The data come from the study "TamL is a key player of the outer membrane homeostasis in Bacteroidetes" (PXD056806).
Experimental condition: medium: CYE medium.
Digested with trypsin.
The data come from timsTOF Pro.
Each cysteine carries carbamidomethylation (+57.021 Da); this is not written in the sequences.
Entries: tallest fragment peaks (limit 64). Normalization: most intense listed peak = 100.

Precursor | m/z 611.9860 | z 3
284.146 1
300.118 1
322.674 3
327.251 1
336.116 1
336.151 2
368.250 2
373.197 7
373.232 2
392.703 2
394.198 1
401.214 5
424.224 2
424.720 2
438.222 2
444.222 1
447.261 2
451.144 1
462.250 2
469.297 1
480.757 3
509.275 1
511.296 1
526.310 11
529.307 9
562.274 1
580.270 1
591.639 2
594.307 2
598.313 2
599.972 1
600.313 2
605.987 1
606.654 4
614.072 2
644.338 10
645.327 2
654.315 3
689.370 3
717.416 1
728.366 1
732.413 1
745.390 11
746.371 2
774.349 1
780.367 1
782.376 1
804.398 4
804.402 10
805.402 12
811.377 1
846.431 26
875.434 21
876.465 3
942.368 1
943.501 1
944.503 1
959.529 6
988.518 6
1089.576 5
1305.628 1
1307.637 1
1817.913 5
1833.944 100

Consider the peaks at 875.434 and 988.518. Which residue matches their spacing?
For a gap of 113.084, the match is leucine or isoleucine (L/I), with residue mass 113.084.

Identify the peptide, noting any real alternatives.
RVVNGYDAITTDKPER (very high)

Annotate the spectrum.
p 1833.94, y(7) 846.43, b(8) 875.43, y(6) 745.39, b(5) 526.31, y(5) 644.34, y(4) 529.31, y(6)++ 373.20, y(8) 959.53, b(9) 988.52, b(10) 1089.58, y(3) 401.21, b(7) 804.40, b(6) 689.37, y(5)++ 322.67, b(8)++ 438.22, b(5)-NH3 509.28, p-H2O+++ 605.99, b(12) 1305.63, y(4)-H2O 511.30, a(3) 327.25, b(4) 469.30, internal GYD 336.12, y(6)-NH3 728.37

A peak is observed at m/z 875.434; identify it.
m/z 875.434 = b(8); the first 8 residues (RVVNGYDA), charge 1+.